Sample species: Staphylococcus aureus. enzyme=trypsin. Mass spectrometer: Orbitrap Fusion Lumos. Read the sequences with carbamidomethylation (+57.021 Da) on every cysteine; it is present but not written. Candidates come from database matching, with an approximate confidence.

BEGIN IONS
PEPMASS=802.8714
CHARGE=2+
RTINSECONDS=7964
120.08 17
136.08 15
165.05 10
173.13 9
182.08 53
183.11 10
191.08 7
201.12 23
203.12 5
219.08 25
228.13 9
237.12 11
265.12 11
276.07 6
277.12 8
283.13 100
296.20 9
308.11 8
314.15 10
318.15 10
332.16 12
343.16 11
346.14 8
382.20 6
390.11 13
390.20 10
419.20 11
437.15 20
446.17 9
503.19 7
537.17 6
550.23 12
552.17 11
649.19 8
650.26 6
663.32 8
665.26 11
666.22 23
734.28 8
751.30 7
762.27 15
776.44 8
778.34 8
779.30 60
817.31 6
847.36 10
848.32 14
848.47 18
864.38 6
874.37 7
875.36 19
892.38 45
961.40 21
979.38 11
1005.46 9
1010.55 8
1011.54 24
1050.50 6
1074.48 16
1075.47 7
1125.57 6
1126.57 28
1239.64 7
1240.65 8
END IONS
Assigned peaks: 120.08 = F immonium | 136.08 = Y immonium | 173.13 = internal LS-CO | 182.08 = y1 | 183.11 = internal LS-H2O | 191.08 = internal SM-CO | 201.12 = internal LS | 219.08 = internal SM | 228.13 = b2 | 265.12 = y2-H2O | 276.07 = internal DC | 277.12 = internal FE | 283.13 = y2 | 308.11 = internal CF | 314.15 = internal LSM-H2O | 318.15 = internal SMV | 332.16 = internal LSM | 343.16 = b3 | 382.20 = y3 | 390.11 = internal NDC | 390.20 = internal FEL | 419.20 = internal SMVT | 437.15 = internal CFE | 503.19 = b4 | 537.17 = internal NDCF | 550.23 = internal CFEL | 552.17 = internal DCFE | 650.26 = b5 | 751.30 = a6 | 762.27 = b6-NH3 | 779.30 = b6 | 864.38 = a7 | 874.37 = b7-H2O | 875.36 = b7-NH3 | 892.38 = b7 | 1005.46 = b8 | 1074.48 = b9-H2O | 1075.47 = b9-NH3
Candidates, best first:
* INDCFELLSMVTY (0.99)
PTMs: only the fixed ones
Backbone bonds with an ion: 10 of 12
Observed mass: 1603.728 Da
Peptide ends: one end was not made by the enzyme